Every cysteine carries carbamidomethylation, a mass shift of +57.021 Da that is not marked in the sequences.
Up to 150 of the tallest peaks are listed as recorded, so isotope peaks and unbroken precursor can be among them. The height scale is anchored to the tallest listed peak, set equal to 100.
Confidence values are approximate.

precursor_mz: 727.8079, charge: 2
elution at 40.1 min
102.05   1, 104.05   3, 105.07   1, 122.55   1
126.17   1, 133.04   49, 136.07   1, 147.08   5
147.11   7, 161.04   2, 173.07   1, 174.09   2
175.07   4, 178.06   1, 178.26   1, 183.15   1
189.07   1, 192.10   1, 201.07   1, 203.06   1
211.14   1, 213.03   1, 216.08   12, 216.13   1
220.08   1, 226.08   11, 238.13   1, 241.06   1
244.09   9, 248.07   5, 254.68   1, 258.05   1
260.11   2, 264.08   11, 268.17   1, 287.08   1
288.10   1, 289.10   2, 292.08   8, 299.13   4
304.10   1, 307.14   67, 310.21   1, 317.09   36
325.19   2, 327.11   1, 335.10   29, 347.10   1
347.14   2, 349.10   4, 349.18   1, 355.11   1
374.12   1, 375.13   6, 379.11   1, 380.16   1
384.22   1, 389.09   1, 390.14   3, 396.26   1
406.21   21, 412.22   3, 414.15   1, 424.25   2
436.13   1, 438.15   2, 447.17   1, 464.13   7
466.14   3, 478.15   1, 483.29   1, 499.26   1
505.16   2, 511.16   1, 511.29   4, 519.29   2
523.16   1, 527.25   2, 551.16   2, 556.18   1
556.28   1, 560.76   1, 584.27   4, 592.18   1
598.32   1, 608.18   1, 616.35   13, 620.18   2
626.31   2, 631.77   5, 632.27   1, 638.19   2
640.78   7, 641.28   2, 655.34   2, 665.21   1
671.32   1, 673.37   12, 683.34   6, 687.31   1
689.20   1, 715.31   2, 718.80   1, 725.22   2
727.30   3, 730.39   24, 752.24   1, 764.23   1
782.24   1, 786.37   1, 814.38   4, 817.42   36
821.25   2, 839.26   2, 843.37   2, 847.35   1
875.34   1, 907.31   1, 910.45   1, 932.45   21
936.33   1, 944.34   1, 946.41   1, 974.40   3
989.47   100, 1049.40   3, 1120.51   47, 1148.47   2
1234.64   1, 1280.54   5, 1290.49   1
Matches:
#1 SSCMGDSGGPLVCK, confident
PTMs: only the fixed ones | Precursor error: +0.9 ppm | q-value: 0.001 | Measured neutral mass: 1453.601 Da
Identified fragments: 147.11 (y1); 307.14 (y2); 406.21 (y3); 519.29 (y4); 616.35 (y5); 673.37 (y6); 730.39 (y7); 817.42 (y8); 932.45 (y9); 989.47 (y10); 1120.51 (y11); 560.76 (y11^2+); 1280.54 (y12); 640.78 (y12^2+); 175.07 (b2); 335.10 (b3); 466.14 (b4); 523.16 (b5); 638.19 (b6); 725.22 (b7); 782.24 (b8); 839.26 (b9); 1049.40 (b11); 1148.47 (b12); 631.77 (y12-18^2+); 317.09 (b3-18); 620.18 (b6-18); 764.23 (b8-18); 821.25 (b9-18); 1290.49 (b13-18); 147.08 (a2); 438.15 (a4); 718.80 (precursor-18^2+); 183.15 (internal PL-28); 189.07 (internal MG); 203.06 (internal DS); 211.14 (internal PL); 220.08 (internal SC-28); 248.07 (internal SC); 260.11 (internal VC); 264.08 (internal CM-28); 268.17 (internal GPL); 292.08 (internal CM); 299.13 (internal SGGP); 304.10 (internal MGD); 310.21 (internal PLV); 325.19 (internal GGPL); 349.10 (internal CMG); 379.11 (internal SCM); 436.13 (internal SCMG); 464.13 (internal CMGD); 104.05 (Imm-M); 133.04 (Imm-C(cam)); 632.27 (y12-18^2+ M+1); 641.28 (y12^2+ M+1)

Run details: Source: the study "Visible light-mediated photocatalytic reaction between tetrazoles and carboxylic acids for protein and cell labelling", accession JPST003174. Protease: trypsin. Method used for fragmentation: HCD.